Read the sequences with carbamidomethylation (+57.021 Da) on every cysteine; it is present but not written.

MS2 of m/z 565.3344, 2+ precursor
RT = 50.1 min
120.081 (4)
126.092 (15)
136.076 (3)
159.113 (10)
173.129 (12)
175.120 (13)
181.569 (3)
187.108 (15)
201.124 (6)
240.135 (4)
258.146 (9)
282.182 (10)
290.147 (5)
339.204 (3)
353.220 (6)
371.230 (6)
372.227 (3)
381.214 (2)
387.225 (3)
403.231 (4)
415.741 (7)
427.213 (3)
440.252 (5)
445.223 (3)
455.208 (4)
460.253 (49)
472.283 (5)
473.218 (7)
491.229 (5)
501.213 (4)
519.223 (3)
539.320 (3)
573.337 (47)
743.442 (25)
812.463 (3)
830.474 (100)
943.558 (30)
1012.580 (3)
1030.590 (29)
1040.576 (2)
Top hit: VSISK[+42.0106]IGLDR, 99%
Chemical formula: C49H88N14O16
Precursor error: +3.5 ppm
Matched intensity: 89%
Backbone bonds with an ion: 9 of 9
Protein's organism: Saccharomyces cerevisiae
Order not fixed by the main ion series: none
Explained peaks: 126.092 imm. K(ac)-NH3, 159.113 a2, 173.129 int SI-CO, 175.120 y1, 187.108 b2, 201.124 int SI, 240.135 int SK[+42.0106]-H2O, 258.146 int SK[+42.0106], 282.182 b3-H2O, 290.147 y2, 353.220 int ISK[+42.0106]-H2O, 371.230 int ISK[+42.0106], 372.227 y6²⁺, 387.225 b4, 403.231 y3, 415.741 y7²⁺, 460.253 y4, 472.283 y8²⁺, 539.320 b5-H2O, 573.337 y5, 743.442 y6, 812.463 y7-H2O, 830.474 y7, 943.558 y8, 1012.580 y9-H2O, 1030.590 y9

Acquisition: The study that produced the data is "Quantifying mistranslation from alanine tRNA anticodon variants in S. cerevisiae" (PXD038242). The sample was obtained from Saccharomyces cerevisiae. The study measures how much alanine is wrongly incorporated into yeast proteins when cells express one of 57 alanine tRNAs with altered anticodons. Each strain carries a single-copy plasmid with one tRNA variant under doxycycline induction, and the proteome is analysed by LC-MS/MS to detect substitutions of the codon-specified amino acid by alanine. Recorded for this sample: material: cells; medium: medium lacking leucine and uracil. The enzyme used for digestion was trypsin. The fragmentation method was HCD, and the measurements were made on Orbitrap Eclipse.